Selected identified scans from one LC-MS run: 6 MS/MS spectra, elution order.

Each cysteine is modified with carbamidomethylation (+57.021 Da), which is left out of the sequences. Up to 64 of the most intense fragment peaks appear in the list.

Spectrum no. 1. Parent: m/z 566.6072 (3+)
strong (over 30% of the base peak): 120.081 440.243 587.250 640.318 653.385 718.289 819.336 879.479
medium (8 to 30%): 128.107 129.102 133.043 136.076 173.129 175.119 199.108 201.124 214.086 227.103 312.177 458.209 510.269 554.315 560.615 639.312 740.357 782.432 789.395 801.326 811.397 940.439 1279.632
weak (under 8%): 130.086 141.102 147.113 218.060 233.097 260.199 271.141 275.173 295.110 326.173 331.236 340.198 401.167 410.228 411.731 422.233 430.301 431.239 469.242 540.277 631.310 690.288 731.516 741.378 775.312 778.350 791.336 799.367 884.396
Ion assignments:
| m/z | ion |
|---|---|
| 175.119 | y(1) +R |
| 510.269 | y(4) +STF |
| 639.312 | y(5) +E |
| 740.357 | y(6) +T |
| 811.397 | y(7) +A |
| 940.439 | y(8) +E |
| 1279.632 | y(10) +PK[+114.0429] |
| 640.318 | y(10)^2 |
| 799.367 | y(13)^2 +TGC |
| 201.124 | b(2) +VT |
| 631.310 | y(10)-18^2 |
| 173.129 | a(2) |
| 469.242 | int. PK[+114.0429]E |
| 540.277 | int. PK[+114.0429]EA |
| 120.081 | imm F |
| 133.043 | imm C(cam) |
Proposed sequence: VTGCPK[+114.0429]EATESTFR isolated at M+1
Probability: 90%

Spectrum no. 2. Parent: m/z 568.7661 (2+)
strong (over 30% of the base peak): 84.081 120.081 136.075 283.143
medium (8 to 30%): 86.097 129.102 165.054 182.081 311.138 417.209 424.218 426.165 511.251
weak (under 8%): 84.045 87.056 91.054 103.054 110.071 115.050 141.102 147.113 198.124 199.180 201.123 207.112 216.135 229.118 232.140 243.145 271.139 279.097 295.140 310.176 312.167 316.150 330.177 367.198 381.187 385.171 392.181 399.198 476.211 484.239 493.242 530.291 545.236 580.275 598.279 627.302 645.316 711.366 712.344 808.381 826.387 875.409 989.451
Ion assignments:
| m/z | ion |
|---|---|
| 182.081 | y(1) +Y |
| 424.218 | y(2) +K[+114.0429] |
| 511.251 | y(3) +S |
| 598.279 | y(4) +S |
| 711.366 | y(5) +L |
| 826.387 | y(6) +D |
| 989.451 | y(7) +Y |
| 311.138 | b(2) +FY |
| 426.165 | b(3) +D |
| 493.242 | y(3)-18 |
| 580.275 | y(4)-18 |
| 808.381 | y(6)-18 |
| 283.143 | a(2) |
| 201.123 | int. LS |
| 229.118 | int. DL |
| 279.097 | int. YD |
| 312.167 | int. SK[+114.0429]-18 |
| 316.150 | int. DLS |
| 330.177 | int. SK[+114.0429] |
| 392.181 | int. YDL |
| 399.198 | int. SSK[+114.0429]-18 |
| 417.209 | int. SSK[+114.0429] |
| 530.291 | int. LSSK[+114.0429] |
| 86.097 | imm L/I |
| 120.081 | imm F |
| 136.075 | imm Y |
Proposed sequence: FYDLSSK[+114.0429]Y
Probability: 99%

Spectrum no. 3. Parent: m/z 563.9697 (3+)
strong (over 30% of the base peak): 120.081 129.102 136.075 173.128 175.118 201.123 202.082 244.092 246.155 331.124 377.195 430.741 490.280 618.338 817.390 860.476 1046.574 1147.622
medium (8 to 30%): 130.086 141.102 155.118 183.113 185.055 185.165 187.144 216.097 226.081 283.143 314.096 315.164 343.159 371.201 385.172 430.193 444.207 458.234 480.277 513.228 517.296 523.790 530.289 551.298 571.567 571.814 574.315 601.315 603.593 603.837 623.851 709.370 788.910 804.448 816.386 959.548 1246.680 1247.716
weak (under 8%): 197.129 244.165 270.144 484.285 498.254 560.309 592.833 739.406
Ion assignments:
| m/z | ion |
|---|---|
| 175.118 | y(1) +R |
| 246.155 | y(2) +A |
| 377.195 | y(3) +M |
| 490.280 | y(4) +L |
| 618.338 | y(5) +Q |
| 860.476 | y(6) +K[+114.0429] |
| 430.741 | y(6)^2 |
| 959.548 | y(7) +V |
| 480.277 | y(7)^2 |
| 1046.574 | y(8) +S |
| 523.790 | y(8)^2 |
| 1147.622 | y(9) +T |
| 574.315 | y(9)^2 |
| 1246.680 | y(10) +V |
| 623.851 | y(10)^2 |
| 788.910 | y(13)^2 +SNE |
| 201.123 | b(2) +LS |
| 315.164 | b(3) +N |
| 444.207 | b(4) +E |
| 601.315 | y(5)-17 |
| 183.113 | b(2)-18 |
| 173.128 | a(2) |
| 202.082 | int. SN |
| 216.097 | int. NE-28 |
| 226.081 | int. NE-18 |
| 244.092 | int. NE |
| 331.124 | int. SNE |
| 343.159 | int. NEV |
| 371.201 | int. K[+114.0429]Q |
| 430.193 | int. SNEV |
| 484.285 | int. K[+114.0429]QL |
| 530.289 | int. TSVK[+114.0429] |
Proposed sequence: LSNEVTSVK[+114.0429]QLMAR
Probability: 99%

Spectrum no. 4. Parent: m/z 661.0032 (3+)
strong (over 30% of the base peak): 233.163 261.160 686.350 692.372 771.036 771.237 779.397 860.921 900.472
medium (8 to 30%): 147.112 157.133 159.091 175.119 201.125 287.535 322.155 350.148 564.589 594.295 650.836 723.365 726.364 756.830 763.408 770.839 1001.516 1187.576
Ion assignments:
| m/z | ion |
|---|---|
| 175.119 | y(1) +R |
| 692.372 | y(6) |
| 763.408 | y(7) +A |
| 900.472 | y(8) +H |
| 1001.516 | y(9) +T |
| 1187.576 | y(11) +DA |
| 594.295 | y(11)^2 |
| 650.836 | y(12)^2 +I |
| 686.350 | y(13)^2 +A |
| 779.397 | y(14)^2 +W |
| 860.921 | y(15)^2 +Y |
| 261.160 | b(2) +FL |
| 233.163 | a(2) |
| 322.155 | int. YW-28 |
| 350.148 | int. YW |
| 159.091 | imm W |
Proposed sequence: FLYWAIDATHAPVYASR
Probability: 99%

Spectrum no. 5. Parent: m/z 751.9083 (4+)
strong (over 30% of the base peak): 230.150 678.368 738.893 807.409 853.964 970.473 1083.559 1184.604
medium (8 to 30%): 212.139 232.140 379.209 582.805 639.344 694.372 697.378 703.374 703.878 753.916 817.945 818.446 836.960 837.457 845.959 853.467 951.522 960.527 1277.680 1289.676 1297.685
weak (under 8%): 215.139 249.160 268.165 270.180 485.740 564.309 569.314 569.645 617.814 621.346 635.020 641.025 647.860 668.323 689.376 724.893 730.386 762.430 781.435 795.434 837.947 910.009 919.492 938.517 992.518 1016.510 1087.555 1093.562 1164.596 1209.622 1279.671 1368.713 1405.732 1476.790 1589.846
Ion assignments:
| m/z | ion |
|---|---|
| 232.140 | y(2) +GR |
| 379.209 | y(3) +F |
| 621.346 | y(4) +K[+114.0429] |
| 678.368 | y(5) +G |
| 807.409 | y(6) +E |
| 970.473 | y(7) +Y |
| 485.740 | y(7)^2 |
| 1083.559 | y(8) +I |
| 1184.604 | y(9) +T |
| 1297.685 | y(10) +L |
| 1368.713 | y(11) +A |
| 230.150 | b(2) +TK |
| 697.378 | b(13)^2 |
| 753.916 | b(14)^2 +L |
| 817.945 | b(15)^2 +Q |
| 853.467 | b(16)^2 +A |
| 569.314 | b(16)^3 |
| 910.009 | b(17)^2 +L |
| 960.527 | b(18)^2 +T |
| 1279.671 | y(10)-18 |
| 212.139 | b(2)-18 |
| 951.522 | b(18)-18^2 |
| 1405.732 | b(25)-18^2 |
| 215.139 | int. LT |
| 668.323 | int. PEEALQ |
| 569.645 | b(16)^3+i |
| 818.446 | b(15)^2+i |
| 853.964 | b(16)^2+i |
Proposed sequence: TKPVTGNLRPEEALQALTIYEGK[+114.0429]FGR isolated at M+2
Probability: 99%

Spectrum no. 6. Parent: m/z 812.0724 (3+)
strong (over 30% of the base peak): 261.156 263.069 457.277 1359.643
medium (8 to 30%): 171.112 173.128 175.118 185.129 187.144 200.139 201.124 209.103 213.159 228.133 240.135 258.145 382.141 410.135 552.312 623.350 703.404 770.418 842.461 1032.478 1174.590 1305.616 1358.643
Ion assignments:
| m/z | ion |
|---|---|
| 175.118 | y(1) +R |
| 552.312 | y(4) +YLT |
| 623.350 | y(5) +A |
| 770.418 | y(6) +F |
| 1358.643 | y(10) |
| 171.112 | b(2) +VA |
| 258.145 | b(3) +S |
| 240.135 | b(3)-18 |
| 1359.643 | y(10)+i |
Proposed sequence: VASLFDSNQICDK[+114.0429]AFAYLTR isolated at M+1
Probability: 85%
Close rivals: another sequence or form [15%]

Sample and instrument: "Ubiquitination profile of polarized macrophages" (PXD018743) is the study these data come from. Sampled organism(s): Mus musculus. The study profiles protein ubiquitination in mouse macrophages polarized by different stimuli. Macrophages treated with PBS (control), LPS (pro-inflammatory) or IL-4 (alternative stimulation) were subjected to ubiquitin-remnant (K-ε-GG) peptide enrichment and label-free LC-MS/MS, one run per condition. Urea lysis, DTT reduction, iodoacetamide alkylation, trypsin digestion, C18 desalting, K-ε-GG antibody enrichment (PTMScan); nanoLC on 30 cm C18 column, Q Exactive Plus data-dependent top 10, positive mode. Sample conditions: material: macrophages; treatment: lipopolysaccharide; extract: K-ε-GG ubiquitin remnant peptide enrichment. Digest: trypsin. Peptide fragmentation: HCD.